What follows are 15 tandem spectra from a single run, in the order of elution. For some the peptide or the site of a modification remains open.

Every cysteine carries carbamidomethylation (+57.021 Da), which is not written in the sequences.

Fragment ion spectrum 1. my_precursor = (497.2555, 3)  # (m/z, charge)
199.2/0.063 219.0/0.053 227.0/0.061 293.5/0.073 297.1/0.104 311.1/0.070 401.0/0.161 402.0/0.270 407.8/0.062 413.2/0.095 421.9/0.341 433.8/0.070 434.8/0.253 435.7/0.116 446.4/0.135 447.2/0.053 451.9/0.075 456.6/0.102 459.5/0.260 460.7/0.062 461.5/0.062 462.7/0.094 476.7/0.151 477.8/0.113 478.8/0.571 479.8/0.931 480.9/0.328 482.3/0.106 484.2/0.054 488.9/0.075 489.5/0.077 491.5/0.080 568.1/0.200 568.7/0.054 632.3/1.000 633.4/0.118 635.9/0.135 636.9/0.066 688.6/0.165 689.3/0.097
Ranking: {"ILKDEASEEKGDR": "40%"}
What each peak is:
m/z 632.3: y11^2+
m/z 421.9: y11^3+
m/z 434.8: b8-H2O^2+
m/z 568.1: y10^2+
m/z 446.4: y8^2+
m/z 491.5: prec-H2O^3+
m/z 199.2: a2
m/z 227.0: b2

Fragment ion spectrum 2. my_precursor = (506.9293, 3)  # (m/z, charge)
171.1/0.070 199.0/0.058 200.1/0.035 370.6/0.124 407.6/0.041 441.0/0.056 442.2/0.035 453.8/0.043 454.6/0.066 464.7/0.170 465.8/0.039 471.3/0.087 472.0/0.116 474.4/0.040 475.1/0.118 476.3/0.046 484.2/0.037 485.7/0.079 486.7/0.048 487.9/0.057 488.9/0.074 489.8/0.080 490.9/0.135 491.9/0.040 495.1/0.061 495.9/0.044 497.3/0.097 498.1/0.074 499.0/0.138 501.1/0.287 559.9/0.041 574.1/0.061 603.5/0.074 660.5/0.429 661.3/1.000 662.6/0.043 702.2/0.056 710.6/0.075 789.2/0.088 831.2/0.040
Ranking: none found

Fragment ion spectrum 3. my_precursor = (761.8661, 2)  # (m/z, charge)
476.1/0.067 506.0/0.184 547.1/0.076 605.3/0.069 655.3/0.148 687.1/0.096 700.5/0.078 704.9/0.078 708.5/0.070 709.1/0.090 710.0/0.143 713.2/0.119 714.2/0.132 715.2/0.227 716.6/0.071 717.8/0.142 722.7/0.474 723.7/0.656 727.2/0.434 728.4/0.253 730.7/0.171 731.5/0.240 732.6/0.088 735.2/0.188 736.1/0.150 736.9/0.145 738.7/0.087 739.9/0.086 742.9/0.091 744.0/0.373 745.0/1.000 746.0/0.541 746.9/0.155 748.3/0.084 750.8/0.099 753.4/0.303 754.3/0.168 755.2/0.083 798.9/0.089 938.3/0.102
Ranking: not identified

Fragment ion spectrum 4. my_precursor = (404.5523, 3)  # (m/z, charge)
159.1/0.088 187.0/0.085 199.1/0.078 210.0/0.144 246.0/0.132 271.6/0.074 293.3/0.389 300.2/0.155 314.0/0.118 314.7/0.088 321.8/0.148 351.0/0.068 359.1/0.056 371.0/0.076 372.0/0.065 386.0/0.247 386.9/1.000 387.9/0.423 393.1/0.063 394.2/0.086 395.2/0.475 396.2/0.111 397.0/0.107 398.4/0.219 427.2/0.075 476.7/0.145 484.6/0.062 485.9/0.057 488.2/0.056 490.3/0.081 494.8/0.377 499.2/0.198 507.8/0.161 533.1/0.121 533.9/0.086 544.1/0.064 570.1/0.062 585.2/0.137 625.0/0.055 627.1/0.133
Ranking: {"VHEFGGPEVLK": "80%"}
What each peak is:
m/z 293.3: y5^2+
m/z 321.8: y6^2+
m/z 476.7: b9^2+
m/z 585.2: y5
m/z 427.2: b8^2+
m/z 570.1: b5
m/z 359.1: y3

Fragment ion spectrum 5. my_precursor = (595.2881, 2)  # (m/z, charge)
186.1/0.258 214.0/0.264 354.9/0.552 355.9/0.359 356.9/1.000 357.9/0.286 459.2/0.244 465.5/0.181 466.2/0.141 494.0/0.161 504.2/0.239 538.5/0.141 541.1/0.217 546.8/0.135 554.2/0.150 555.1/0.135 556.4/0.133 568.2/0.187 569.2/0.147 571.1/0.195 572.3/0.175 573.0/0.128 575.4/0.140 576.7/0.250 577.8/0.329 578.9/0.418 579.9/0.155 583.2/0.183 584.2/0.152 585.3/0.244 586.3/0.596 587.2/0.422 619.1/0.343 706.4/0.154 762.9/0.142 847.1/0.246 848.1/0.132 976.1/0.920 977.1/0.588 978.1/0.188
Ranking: {"NVEDLDTIDR": "60%"}
What each peak is:
m/z 976.1: y8
m/z 586.3: prec-H2O^2+
m/z 977.1: y8 isotope
m/z 619.1: y5
m/z 214.0: b2
m/z 186.1: a2
m/z 847.1: y7
m/z 504.2: y4
m/z 571.1: b5
m/z 554.2: b5-NH3
m/z 848.1: y7 isotope

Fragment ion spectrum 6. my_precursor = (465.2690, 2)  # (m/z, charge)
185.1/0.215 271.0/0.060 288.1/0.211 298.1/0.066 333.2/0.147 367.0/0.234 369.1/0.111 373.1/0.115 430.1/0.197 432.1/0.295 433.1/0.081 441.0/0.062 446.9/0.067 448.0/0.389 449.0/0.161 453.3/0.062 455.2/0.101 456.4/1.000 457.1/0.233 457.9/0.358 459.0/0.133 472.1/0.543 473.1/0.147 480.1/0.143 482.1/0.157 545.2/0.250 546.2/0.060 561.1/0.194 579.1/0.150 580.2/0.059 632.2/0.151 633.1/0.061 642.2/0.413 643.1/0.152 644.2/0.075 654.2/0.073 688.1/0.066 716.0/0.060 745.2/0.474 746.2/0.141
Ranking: {"LALALGDEK": "85%"}
Mods: none; Bond coverage: 5 of 8
What each peak is:
m/z 456.4: prec-H2O^2+
m/z 745.2: y7
m/z 448.0: y4
m/z 185.1: b2
m/z 561.1: y5
m/z 449.0: y4 isotope
m/z 482.1: b5
m/z 632.2: y6
m/z 746.2: y7 isotope
m/z 373.1: y7^2+ or y3-H2O
m/z 369.1: b4
m/z 654.2: b7
m/z 298.1: b3
m/z 633.1: y6 isotope

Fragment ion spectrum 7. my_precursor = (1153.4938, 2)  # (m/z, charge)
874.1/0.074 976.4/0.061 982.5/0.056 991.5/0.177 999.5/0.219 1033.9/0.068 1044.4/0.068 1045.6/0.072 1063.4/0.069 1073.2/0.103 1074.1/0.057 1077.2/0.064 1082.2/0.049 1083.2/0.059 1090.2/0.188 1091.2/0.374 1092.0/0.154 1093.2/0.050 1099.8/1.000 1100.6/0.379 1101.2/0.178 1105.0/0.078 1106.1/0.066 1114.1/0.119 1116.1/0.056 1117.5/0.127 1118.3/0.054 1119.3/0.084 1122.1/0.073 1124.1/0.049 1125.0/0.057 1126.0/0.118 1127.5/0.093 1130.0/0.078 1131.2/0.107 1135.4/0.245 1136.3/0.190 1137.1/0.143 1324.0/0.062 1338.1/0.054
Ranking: unidentified

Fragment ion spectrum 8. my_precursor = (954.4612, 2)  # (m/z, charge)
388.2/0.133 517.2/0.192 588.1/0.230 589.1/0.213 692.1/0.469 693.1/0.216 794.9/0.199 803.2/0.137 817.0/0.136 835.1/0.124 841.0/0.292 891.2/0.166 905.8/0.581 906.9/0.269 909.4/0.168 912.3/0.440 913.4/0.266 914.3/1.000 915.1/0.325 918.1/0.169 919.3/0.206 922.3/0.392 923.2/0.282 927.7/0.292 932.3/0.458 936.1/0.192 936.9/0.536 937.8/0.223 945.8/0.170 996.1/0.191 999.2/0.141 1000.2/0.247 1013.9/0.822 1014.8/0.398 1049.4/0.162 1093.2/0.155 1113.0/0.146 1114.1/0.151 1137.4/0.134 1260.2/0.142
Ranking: not identified

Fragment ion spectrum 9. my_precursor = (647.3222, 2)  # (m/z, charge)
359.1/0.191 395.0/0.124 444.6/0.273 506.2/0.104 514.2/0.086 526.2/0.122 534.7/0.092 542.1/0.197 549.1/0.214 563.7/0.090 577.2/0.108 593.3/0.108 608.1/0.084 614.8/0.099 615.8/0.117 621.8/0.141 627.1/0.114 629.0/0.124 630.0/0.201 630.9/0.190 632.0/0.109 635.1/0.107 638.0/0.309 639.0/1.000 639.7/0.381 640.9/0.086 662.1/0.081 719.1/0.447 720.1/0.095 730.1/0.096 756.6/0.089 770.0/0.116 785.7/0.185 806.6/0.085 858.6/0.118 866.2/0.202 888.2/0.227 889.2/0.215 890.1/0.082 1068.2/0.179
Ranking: {"ELYPDVAFPDK": "60%"}
What each peak is:
m/z 639.0: prec-NH3^2+
m/z 638.0: prec-H2O^2+
m/z 444.6: y8^2+
m/z 888.2: y8
m/z 359.1: y3
m/z 526.2: y9^2+
m/z 577.2: y5
m/z 506.2: y4

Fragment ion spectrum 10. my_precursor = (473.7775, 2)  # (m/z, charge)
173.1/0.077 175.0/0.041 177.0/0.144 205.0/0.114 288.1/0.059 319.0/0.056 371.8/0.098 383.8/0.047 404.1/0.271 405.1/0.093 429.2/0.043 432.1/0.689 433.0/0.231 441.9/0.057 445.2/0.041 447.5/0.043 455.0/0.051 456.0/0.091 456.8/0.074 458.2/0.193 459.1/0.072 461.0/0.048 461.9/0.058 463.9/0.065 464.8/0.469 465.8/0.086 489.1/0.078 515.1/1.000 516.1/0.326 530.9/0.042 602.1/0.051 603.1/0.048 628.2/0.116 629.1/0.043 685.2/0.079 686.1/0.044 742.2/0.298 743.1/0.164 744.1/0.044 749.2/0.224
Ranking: {"GFGGIGGILR": "50%", "GFGGIGGLLR": "50%"}
I/L variants: identical fragment masses.
What each peak is, assuming the first:
m/z 515.1: y5
m/z 432.1: b5
m/z 464.8: prec-H2O^2+
m/z 516.1: y5 isotope
m/z 742.2: y8
m/z 404.1: a5
m/z 433.0: b5 isotope
m/z 458.2: y4
m/z 743.1: y8 isotope
m/z 177.0: a2
m/z 628.2: y6
m/z 205.0: b2
m/z 371.8: y8^2+
m/z 685.2: y7
m/z 489.1: b6
m/z 459.1: y4 isotope
m/z 288.1: y2
m/z 319.0: b4
m/z 686.1: y7 isotope
m/z 629.1: y6 isotope
m/z 445.2: y9^2+
m/z 175.0: y1

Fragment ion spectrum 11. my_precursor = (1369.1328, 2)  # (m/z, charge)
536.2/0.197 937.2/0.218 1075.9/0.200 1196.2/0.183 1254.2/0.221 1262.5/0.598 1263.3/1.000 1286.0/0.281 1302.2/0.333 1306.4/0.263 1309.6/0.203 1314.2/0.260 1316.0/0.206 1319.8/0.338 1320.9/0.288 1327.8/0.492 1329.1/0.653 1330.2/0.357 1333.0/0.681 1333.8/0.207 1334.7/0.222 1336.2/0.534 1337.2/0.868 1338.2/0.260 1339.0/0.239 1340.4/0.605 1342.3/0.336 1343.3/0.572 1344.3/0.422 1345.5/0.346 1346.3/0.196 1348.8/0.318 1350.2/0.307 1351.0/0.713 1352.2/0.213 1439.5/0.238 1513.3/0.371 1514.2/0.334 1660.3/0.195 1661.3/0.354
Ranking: none found

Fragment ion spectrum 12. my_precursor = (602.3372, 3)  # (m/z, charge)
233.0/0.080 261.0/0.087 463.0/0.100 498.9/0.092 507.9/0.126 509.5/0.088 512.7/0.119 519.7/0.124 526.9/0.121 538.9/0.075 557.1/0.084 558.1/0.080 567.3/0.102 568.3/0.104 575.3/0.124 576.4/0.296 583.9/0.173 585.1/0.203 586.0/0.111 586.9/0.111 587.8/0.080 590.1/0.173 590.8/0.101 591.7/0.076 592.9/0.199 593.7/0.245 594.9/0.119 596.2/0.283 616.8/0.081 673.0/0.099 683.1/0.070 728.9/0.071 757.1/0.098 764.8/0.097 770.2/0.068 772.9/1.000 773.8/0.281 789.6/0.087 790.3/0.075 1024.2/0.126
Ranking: {"FLSLRPGFNDAVLLDK": "80%"}
What each peak is:
m/z 772.9: y14^2+ or b14^2+
m/z 507.9: b9-H2O^2+
m/z 673.0: y12^2+
m/z 261.0: b2
m/z 233.0: a2

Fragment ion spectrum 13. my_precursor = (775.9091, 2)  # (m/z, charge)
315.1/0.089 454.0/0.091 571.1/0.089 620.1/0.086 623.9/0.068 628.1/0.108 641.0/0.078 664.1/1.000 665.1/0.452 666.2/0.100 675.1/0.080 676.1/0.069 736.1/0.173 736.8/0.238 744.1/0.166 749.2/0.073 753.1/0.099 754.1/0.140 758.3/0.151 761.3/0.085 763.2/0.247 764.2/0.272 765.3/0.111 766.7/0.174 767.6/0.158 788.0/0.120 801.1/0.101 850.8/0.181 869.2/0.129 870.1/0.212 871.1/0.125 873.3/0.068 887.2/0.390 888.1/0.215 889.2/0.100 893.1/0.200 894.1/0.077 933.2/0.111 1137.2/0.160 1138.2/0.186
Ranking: {"SNLVGM(ox)GIVPLCFK": "70%"}
What each peak is:
m/z 664.1: y5
m/z 665.1: y5 isotope
m/z 887.2: b9
m/z 763.2: y6
m/z 888.1: b9 isotope
m/z 870.1: b9-NH3
m/z 766.7: prec-H2O^2+
m/z 1137.2: y10
m/z 869.2: b9-H2O
m/z 871.1: b9-NH3 isotope
m/z 788.0: b8
m/z 933.2: y8
m/z 454.0: y3 or b5-NH3
m/z 315.1: b3
m/z 675.1: b7

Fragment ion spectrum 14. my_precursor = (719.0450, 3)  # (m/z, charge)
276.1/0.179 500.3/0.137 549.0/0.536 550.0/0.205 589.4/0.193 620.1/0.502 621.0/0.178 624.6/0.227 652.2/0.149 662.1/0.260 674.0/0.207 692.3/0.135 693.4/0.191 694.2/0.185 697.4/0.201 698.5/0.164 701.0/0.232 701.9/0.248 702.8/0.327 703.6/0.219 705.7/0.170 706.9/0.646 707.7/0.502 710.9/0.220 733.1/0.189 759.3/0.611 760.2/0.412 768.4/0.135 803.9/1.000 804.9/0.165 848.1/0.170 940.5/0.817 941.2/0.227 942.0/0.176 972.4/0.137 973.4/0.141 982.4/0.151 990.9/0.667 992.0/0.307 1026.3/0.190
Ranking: {"LSIGHGEAEALVASSIACLTR": "90%"}
Mods: only the fixed ones; Bond coverage: 8 of 20
What each peak is:
m/z 803.9: b17^2+
m/z 940.5: b19^2+
m/z 990.9: b20^2+
m/z 759.3: b16-H2O^2+
m/z 549.0: y4
m/z 620.1: y5
m/z 702.8: b15-H2O^2+
m/z 624.6: b13^2+
m/z 550.0: y4 isotope
m/z 589.4: b12^2+
m/z 733.1: y6
m/z 276.1: y2
m/z 621.0: y5 isotope
m/z 652.2: y19^3+
m/z 768.4: b16^2+

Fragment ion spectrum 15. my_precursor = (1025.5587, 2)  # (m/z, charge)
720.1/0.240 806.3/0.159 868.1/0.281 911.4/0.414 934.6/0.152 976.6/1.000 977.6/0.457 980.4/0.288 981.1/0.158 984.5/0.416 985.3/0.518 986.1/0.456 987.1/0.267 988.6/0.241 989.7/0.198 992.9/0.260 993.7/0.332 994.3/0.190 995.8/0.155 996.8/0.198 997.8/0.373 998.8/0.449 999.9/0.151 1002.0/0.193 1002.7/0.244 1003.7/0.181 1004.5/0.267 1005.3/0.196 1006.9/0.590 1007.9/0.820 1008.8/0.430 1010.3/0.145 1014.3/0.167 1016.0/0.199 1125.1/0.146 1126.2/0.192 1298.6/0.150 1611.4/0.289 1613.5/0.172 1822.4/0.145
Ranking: unassigned

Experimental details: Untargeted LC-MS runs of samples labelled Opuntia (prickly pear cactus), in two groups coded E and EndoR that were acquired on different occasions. Protease used: trypsin. The fragmentation method was CID. Fragment masses are of low resolution, good to about 0.5 m/z.